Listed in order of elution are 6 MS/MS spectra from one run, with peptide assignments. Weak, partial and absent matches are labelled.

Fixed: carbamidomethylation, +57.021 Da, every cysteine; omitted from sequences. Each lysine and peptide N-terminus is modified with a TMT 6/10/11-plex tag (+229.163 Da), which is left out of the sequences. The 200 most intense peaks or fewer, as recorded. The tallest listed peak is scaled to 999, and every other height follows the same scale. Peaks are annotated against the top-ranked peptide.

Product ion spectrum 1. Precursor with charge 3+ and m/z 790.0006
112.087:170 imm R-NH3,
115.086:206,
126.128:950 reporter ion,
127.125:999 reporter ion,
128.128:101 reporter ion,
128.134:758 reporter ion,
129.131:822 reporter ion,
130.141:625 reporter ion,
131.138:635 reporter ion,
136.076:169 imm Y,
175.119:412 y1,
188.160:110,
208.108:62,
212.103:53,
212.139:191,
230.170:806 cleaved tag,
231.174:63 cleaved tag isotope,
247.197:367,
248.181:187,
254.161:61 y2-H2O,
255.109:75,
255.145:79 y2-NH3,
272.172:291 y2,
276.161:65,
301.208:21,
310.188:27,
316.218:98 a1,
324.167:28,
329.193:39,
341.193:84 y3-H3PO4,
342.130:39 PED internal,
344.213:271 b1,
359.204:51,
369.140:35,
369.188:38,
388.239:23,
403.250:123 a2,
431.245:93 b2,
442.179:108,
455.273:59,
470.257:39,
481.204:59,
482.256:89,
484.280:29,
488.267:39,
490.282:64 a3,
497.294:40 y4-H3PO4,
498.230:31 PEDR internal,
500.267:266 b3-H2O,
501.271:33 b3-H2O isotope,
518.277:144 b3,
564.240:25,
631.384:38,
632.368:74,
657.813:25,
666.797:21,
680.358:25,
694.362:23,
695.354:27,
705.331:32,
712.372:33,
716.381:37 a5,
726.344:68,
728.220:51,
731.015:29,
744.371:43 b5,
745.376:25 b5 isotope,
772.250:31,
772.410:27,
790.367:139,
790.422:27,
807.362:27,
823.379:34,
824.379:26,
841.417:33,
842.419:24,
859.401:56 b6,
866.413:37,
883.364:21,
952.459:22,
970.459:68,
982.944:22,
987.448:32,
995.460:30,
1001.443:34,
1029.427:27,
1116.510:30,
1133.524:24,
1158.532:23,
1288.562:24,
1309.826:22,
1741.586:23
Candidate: NSSPEDRY(ph)EEQERS(ph)PR (0.99)
Elemental formula: C87[13C]4H145N28[15N]O41P2
Protein's organism: Homo sapiens
Measured neutral mass: 2366.980 Da

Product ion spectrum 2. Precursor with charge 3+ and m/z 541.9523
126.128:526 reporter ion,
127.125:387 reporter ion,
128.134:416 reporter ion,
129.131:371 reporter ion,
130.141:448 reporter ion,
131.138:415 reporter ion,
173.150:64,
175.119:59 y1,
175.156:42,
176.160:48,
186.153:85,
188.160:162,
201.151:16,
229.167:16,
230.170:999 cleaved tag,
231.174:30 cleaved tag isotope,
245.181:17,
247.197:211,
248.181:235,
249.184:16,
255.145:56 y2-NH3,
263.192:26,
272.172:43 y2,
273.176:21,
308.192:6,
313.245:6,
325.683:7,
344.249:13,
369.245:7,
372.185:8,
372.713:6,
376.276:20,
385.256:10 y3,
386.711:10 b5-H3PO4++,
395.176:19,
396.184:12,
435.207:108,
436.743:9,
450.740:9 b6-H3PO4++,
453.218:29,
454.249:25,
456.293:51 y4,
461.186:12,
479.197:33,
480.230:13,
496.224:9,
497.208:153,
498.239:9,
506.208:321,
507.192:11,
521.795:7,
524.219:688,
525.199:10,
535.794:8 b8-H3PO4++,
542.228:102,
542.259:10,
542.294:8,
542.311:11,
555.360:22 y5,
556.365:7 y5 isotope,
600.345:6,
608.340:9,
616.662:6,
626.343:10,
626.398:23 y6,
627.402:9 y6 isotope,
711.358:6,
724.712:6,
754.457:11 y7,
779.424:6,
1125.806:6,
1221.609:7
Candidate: RTSS(ph)EQAVALPR (0.45) / RTS(ph)SEQAVALPR (0.30) / RT(ph)SSEQAVALPR (0.15)
Protein's organism: Homo sapiens
Measured neutral mass: 1622.835 Da

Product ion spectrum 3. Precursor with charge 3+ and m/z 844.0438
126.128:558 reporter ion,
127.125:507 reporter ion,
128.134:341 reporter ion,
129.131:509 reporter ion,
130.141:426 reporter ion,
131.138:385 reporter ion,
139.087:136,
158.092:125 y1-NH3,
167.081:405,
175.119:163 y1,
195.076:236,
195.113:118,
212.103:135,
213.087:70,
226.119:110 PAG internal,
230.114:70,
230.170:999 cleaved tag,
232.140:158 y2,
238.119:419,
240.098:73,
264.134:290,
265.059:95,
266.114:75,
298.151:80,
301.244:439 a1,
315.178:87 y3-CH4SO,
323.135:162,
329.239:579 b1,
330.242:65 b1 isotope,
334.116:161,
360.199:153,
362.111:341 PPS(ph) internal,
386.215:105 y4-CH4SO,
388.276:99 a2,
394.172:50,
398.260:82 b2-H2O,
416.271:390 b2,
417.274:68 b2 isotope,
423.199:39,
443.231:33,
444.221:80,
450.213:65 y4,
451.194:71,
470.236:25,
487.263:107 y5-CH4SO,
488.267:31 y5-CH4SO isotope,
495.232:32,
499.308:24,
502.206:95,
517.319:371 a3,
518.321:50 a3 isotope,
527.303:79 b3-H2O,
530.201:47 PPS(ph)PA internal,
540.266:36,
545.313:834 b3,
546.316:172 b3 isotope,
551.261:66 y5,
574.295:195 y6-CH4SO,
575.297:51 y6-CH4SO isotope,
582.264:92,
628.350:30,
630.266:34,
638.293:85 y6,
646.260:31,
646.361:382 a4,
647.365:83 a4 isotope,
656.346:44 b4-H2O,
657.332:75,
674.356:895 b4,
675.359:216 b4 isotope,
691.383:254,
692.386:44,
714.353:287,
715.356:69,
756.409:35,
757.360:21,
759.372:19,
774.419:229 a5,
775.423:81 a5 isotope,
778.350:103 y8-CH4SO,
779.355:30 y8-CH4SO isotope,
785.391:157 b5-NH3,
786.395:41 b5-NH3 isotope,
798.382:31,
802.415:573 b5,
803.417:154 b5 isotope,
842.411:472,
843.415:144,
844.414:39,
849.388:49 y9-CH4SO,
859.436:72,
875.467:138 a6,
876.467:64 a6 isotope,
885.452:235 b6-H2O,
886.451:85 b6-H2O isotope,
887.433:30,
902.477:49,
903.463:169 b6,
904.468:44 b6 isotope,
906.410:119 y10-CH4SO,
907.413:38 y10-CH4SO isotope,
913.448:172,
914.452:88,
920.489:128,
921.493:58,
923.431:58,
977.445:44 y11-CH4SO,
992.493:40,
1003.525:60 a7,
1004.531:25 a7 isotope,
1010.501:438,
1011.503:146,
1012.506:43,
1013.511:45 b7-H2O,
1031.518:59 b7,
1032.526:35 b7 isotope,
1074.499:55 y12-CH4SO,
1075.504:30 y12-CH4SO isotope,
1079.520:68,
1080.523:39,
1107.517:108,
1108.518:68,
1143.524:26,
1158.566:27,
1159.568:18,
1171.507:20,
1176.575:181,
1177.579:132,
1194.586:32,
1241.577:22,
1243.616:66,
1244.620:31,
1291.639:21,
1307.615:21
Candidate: VSEEQTQPPS(ph)PAGAGM(ox)STAM(ox)GR (0.95)
Elemental formula: C96[13C]4H166N28[15N]O41PS2
Protein's organism: Homo sapiens
Measured neutral mass: 2529.110 Da

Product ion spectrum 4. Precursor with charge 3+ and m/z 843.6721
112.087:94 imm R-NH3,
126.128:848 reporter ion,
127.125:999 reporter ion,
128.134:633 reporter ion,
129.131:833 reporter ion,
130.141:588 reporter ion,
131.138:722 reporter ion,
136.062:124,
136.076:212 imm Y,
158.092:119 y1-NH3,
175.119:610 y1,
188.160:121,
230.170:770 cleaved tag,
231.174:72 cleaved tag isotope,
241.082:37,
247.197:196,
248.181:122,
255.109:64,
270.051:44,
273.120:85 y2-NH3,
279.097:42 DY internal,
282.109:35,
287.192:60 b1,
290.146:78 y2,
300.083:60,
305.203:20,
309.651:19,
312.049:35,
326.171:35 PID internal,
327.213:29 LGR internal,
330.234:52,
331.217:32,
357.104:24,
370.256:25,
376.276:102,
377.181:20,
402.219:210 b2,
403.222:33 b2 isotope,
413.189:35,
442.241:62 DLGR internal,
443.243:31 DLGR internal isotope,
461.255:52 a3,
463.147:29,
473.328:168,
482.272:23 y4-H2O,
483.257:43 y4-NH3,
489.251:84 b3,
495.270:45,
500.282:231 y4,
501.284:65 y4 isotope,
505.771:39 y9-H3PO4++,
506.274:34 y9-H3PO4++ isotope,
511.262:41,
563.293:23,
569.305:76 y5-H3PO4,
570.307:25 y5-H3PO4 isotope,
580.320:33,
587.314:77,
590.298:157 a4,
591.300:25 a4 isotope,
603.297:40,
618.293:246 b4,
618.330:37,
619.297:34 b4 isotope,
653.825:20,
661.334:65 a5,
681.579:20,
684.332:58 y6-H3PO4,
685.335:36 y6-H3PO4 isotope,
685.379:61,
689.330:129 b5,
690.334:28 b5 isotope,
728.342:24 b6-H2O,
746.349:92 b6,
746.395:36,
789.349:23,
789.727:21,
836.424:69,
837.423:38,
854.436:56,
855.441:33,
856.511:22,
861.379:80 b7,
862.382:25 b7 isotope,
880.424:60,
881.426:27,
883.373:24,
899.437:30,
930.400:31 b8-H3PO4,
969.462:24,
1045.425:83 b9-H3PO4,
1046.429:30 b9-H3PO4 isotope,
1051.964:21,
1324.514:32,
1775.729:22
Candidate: GDSEAGDS(ph)DYDLGRDS(ph)PIDR (0.80) / GDSEAGDSDY(ph)DLGRDS(ph)PIDR (0.15)
Protein's organism: Homo sapiens
Measured neutral mass: 2527.994 Da

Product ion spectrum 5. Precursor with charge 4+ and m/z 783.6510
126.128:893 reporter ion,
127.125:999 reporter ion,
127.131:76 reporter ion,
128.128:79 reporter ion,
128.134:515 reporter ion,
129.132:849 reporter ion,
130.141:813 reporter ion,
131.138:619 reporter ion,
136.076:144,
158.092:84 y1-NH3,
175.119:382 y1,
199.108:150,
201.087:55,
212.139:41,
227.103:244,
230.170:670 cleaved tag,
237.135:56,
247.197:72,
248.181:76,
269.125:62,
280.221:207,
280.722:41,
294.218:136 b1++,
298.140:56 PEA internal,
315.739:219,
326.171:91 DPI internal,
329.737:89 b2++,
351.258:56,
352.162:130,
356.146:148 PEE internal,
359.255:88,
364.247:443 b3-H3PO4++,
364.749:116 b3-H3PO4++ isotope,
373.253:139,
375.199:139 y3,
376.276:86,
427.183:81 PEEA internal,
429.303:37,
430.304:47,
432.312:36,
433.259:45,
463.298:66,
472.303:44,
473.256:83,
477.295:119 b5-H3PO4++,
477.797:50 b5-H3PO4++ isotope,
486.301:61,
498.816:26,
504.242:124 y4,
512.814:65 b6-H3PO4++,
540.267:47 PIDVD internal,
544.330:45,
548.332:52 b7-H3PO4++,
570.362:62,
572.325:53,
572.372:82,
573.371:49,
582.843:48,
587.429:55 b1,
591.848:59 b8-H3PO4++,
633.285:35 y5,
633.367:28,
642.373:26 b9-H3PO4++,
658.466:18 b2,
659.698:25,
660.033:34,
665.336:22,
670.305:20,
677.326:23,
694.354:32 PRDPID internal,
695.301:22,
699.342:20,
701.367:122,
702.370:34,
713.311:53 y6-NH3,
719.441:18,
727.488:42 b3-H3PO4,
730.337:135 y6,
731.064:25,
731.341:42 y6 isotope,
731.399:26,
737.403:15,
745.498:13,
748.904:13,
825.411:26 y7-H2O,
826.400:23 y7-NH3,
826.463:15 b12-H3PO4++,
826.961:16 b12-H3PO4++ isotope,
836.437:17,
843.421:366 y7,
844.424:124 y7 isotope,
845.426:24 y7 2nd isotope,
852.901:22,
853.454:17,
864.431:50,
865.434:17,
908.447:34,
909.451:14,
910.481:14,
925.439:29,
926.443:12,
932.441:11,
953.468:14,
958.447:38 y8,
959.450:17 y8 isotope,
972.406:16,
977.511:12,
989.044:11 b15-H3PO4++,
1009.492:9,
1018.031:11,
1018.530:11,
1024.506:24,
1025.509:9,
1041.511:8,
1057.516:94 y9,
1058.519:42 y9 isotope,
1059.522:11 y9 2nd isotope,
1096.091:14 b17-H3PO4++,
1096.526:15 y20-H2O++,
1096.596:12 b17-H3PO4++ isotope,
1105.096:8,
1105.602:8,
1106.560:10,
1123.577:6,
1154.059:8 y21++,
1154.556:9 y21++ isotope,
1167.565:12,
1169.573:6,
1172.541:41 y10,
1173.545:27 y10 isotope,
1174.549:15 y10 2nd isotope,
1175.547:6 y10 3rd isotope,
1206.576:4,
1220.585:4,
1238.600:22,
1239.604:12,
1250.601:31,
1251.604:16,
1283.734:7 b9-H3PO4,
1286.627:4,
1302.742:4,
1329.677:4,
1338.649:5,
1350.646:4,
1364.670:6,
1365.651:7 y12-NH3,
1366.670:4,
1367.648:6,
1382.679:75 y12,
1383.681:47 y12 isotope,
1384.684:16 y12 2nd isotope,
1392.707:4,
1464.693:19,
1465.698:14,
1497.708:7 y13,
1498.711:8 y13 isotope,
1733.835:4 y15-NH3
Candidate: KAS(ph)PEAASTPRDPIDVDLPEEAER (0.95)
Elemental formula: C125[13C]8H218N33[15N]2O49P
Protein's organism: Homo sapiens
Measured neutral mass: 3130.575 Da

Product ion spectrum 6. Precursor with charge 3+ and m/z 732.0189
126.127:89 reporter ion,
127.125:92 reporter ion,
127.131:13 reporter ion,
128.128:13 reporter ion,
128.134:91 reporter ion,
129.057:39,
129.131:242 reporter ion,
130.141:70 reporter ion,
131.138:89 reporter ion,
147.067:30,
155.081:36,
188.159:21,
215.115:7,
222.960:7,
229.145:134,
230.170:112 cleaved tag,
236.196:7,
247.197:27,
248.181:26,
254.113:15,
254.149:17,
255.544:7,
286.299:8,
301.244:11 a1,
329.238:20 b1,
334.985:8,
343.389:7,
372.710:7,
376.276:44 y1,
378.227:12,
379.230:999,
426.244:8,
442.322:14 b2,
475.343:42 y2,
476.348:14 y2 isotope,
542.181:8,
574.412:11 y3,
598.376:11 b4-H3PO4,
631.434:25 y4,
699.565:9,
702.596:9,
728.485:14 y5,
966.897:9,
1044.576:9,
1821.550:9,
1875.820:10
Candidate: VLS(ph)STS(ph)EEDEPGVVK (0.30) / VLSS(ph)TS(ph)EEDEPGVVK (0.25) / VLS(ph)ST(ph)SEEDEPGVVK (0.15) / VLSS(ph)T(ph)SEEDEPGVVK (0.10)
Measured neutral mass: 2193.035 Da

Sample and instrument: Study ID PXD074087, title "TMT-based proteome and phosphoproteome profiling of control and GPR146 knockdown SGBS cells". Sample from Homo sapiens. Conditions of this sample: strain: SGBS; material: preadipocyte cells; extract: TiO2-enriched phosphopeptides; multiplexed conditions: control and GPR146 knockdown, 3 replicates each. The protein sample was treated with trypsin for digestion. Measured on Orbitrap Fusion Lumos (HCD).